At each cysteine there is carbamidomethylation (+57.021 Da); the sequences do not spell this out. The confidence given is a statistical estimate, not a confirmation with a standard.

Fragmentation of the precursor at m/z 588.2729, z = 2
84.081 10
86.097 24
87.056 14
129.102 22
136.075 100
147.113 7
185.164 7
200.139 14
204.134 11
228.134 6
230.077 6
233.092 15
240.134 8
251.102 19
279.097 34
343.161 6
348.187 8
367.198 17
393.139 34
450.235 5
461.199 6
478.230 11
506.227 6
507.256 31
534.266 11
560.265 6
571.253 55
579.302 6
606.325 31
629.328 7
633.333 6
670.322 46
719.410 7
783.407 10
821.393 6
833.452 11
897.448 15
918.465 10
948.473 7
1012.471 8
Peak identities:
136.08,Y immonium
571.25,y5
670.32,y6
279.10,b2
393.14,b3
507.26,y5-CH4SO
606.33,y6-CH4SO
86.10,L/I immonium
129.10,y1-H2O
251.10,a2
367.20,y3
897.45,y8
87.06,N immonium
200.14,internal NL-CO
478.23,a4
204.13,y2
833.45,y8-CH4SO
84.08,K-NH3 immonium
783.41,y7
1012.47,y9
719.41,y7-CH4SO
147.11,y1
948.47,y9-CH4SO
343.16,internal DNL
506.23,b4
230.08,internal DN
228.13,internal NL
450.24,y4-CH4SO
Top candidate: YDNLVGM(+15.99)YGK, probability 0.99
PTMs: oxidation on M7 | Molecular formula: C52H78N12O17S | Mass error: -1.4 ppm | Backbone bonds with an ion: 8 of 9 | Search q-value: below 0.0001 | Measured neutral mass: 1174.531 Da

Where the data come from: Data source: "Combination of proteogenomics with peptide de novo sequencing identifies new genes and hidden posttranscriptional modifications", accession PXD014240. The material is from Sordaria macrospora. Conditions of this sample: strain: R19027 (wild type); genotype: wild type; genome: PRJNA391581; material: mycelium; time: 7 days; medium: BMM liquid medium; method: trypsin digestion, pH 8. The digestion used trypsin.